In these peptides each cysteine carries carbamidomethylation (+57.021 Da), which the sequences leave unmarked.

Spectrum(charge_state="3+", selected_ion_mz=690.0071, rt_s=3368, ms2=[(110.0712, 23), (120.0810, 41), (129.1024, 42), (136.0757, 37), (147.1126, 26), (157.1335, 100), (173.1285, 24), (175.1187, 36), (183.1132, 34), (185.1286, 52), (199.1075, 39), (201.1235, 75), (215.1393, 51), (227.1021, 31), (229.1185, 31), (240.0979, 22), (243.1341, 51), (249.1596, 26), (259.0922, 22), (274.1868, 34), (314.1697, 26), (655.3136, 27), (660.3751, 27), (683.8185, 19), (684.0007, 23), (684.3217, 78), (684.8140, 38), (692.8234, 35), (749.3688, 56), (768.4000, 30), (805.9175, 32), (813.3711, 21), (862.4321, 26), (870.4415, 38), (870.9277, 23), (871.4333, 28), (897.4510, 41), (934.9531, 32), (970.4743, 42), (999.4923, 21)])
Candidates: {"QAEEIIQQEHSDKEEVR": "very high, 99%"}
Modifications: none; Molecular formula: C85H138N26O34; Monoisotopic mass: 2066.9869 Da; Bond coverage: 11 of 16; Protein: Interferon-induced protein with tetratricopeptide repeats 5 (IFIT5, Q13325); Location: 76-92; Protein's organism: Homo sapiens; Residues the ladder does not order: Q7-E9, S11-D12, K13-E15
Annotated peaks: 175.12 [y1], 274.19 [y2], 660.38 [y5], 862.43 [y7], 999.49 [y8], 692.82 [y11 2+], 749.37 [y12 2+], 805.92 [y13 2+], 870.44 [y14 2+], 934.95 [y15 2+], 970.47 [y16 2+], 683.82 [y11-H2O 2+], 684.00 [precursor-H2O 3+], 684.32 [precursor-NH3 3+], 110.07 [immonium H]

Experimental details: The origin of the sample is Homo sapiens. These are HCD spectra.